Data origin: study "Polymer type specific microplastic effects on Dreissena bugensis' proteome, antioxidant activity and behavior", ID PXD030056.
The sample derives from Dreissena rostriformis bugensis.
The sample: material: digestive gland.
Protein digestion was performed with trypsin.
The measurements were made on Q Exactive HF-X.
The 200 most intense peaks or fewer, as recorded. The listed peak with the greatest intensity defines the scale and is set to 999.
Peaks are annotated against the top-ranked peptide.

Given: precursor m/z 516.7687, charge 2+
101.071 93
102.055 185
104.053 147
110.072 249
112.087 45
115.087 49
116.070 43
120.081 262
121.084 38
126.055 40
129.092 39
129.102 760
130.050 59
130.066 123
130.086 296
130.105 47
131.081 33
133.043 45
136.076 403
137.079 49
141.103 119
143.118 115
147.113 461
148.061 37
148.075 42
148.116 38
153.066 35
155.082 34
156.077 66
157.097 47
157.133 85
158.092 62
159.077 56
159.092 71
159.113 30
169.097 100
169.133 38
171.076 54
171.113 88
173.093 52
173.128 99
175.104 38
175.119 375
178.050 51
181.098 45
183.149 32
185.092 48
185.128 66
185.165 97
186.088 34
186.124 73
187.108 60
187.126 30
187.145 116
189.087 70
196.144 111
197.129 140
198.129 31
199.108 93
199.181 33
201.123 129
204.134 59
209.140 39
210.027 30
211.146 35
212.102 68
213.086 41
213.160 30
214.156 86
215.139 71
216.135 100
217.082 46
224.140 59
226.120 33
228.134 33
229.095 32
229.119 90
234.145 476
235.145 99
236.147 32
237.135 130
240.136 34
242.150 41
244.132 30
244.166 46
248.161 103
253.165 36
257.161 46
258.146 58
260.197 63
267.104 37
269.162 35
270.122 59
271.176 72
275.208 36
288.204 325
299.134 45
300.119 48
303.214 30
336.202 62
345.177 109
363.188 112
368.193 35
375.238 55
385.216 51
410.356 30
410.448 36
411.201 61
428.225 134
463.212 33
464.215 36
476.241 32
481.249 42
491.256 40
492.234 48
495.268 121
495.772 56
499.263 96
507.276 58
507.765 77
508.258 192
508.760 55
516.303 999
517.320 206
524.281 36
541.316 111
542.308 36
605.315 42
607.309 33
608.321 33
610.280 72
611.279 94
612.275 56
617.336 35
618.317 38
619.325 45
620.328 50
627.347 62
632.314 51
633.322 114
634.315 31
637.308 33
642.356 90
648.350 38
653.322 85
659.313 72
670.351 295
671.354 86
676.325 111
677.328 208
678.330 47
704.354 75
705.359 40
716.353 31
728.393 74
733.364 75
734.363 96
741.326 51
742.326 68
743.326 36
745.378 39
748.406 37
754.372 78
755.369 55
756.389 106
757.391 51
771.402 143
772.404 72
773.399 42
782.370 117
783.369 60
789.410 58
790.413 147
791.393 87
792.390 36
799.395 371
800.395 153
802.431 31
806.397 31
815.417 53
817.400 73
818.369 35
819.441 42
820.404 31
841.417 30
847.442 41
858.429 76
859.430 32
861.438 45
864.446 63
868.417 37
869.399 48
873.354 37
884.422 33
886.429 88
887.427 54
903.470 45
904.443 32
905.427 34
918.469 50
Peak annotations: 129.102 = a1 | 234.145 = y2 | 147.113 = y1 | 799.395 = b6 | 130.086 = y1-NH3 | 670.351 = b5 | 508.258 = prec-NH3²⁺ | 102.055 = imm. E | 800.395 = b6 isotope | 771.402 = a6 | 428.225 = b3 | 782.370 = b6-NH3 | 363.188 = y3 | 541.316 = b4 | 345.177 = y3-H2O | 216.135 = y2-H2O | 642.356 = a5 | 886.429 = b7 | 671.354 = b5 isotope | 653.322 = b5-NH3 | 507.765 = prec-H2O²⁺ | 858.429 = y7-H2O | 772.404 = a6 isotope | 411.201 = b3-NH3 | 783.369 = b6-NH3 isotope | 508.760 = prec-NH3²⁺ isotope | 887.427 = b7 isotope | 492.234 = y4 | 869.399 = b7-NH3 | 157.097 = b1 | 112.087 = imm. R-NH3 | 605.315 = y5 | 148.116 = y1 isotope | 868.417 = b7-H2O | 524.281 = b4-NH3 | 859.430 = y7-H2O isotope
Proposed sequence: [Carbamyl]-LRDIEESK, probability 90%
Elemental formula: C42H73N13O17 | Calculated mass: 1031.5247 Da | Precursor error: -1.8 ppm | Bonds covered: 6 of 7 | Protein: Tropomyosin (DPMN_114642, A0A9D4QRY0) | Precursor neutral mass: 1031.523 Da | Order not fixed by the main ion series: R2-D3